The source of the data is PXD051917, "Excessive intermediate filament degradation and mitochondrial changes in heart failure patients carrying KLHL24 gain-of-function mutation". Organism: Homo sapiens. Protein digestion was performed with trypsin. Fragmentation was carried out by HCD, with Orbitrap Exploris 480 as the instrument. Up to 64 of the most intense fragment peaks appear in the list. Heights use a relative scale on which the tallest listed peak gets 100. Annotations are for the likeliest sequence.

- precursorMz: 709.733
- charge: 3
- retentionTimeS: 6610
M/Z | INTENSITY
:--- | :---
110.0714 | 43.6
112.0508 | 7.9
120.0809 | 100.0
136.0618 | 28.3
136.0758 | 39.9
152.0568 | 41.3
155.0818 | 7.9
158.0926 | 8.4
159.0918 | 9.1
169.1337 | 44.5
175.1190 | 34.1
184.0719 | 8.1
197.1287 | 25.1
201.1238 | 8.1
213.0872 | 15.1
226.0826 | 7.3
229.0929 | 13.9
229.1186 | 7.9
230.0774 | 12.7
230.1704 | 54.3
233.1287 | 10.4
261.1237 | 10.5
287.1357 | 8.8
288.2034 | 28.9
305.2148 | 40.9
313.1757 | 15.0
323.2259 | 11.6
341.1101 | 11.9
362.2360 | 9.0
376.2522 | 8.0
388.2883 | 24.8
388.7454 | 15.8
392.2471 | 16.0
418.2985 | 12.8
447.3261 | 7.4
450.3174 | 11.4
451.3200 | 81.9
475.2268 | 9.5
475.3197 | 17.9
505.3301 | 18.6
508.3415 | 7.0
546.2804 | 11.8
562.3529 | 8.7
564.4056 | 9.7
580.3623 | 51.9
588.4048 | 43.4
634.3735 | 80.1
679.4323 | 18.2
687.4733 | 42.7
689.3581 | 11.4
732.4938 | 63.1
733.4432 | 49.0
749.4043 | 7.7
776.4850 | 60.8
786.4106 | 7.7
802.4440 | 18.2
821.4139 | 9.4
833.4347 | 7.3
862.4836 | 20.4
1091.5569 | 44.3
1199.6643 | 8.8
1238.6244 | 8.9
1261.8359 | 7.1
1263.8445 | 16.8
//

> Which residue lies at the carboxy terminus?
Lysine [K].

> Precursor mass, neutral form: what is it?
The m/z less the proton mass (1.00728), all multiplied by 3, is 2126.177 Da.

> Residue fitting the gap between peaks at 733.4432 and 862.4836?
Spacing 129.0404 -> glutamate (E), residue mass 129.0426.

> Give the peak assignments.
- 451.3200: y1
- 580.3623: y2
- 679.4323: y3
- 776.4850: y4
- 388.7454: y4²⁺
- 392.2471: b1
- 505.3301: b2
- 634.3735: b3
- 733.4432: b4
- 862.4836: b5
- 1091.5569: b7
- 1238.6244: b8
- 562.3529: y2-H2O
- 120.0809: F immonium
- 305.2148: intact tag

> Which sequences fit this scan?
  [+304.2071]-SIEVENDFLPVEK[+304.2071] - high

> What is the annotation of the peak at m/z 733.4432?
m/z 733.4432, ion b4, the first 4 residues (SIEV), charge 1+.

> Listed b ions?
b1, b2, b3, b4, b5, b7 and b8.